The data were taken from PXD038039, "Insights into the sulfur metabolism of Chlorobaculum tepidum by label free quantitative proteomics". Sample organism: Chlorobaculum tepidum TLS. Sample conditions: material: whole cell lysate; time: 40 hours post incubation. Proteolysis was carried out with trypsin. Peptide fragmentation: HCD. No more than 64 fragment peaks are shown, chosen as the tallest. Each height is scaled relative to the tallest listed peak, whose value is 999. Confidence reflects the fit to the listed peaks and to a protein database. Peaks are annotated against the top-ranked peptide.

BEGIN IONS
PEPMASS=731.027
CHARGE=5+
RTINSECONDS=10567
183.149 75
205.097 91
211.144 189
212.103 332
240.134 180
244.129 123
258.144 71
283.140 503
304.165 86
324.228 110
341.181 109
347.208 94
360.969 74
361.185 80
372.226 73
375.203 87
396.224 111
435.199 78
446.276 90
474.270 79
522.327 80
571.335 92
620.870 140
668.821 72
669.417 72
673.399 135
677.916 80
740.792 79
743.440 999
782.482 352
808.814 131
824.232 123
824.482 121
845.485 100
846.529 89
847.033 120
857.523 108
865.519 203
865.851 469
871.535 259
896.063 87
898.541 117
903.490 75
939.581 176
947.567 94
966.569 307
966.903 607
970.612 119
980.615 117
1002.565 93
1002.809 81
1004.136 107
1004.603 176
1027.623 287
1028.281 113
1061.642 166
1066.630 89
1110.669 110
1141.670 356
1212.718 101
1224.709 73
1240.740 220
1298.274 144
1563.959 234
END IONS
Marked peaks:
446.276	y4
743.440	y7 +PSI
372.226	y7^2
871.535	y8 +K
970.612	y9 +V
1027.623	y10 +G
1141.670	y11 +N
571.335	y11^2
1240.740	y12 +V
620.870	y12^2
1563.959	y15 +PLI
782.482	y15^2
846.529	y16^2 +K
896.063	y17^2 +V
939.581	y18^2 +S
669.417	y19^3 +K
1110.669	y21^2 +VD
740.792	y21^3
1212.718	y23^2 +GF
808.814	y23^3
865.519	y25^3 +GL
898.541	y26^3 +V
947.567	y27^3 +F
966.569	y28^3 +G
258.144	b3 +VAS
1002.565	b30^3
240.134	b3-18
341.181	b4-18
183.149	int(PL-28)
205.097	int(GF)
211.144	int(PL)
212.103	int(PN)
244.129	int(DK)
283.140	int(PNA)
304.165	int(GFV)
324.228	int(PLI)
361.185	int(GFVG)
375.203	int(GLGF)
396.224	int(PNAI)
847.033	y16^2 iso1
865.851	y25^3 iso1
966.903	y28^3 iso1
Assignment: VASTPNAIGFVGLGFVDKSVKPLIVNGVKPSIATVR
Est. probability: 0.99
Mods: none; Chemical formula: C168H280N44O46; Explained intensity: 78%; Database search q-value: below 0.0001; From protein: Phosphate-binding protein (CT0895, Q8KDZ9); Position in protein: 189-224; Protein's organism: Chlorobaculum tepidum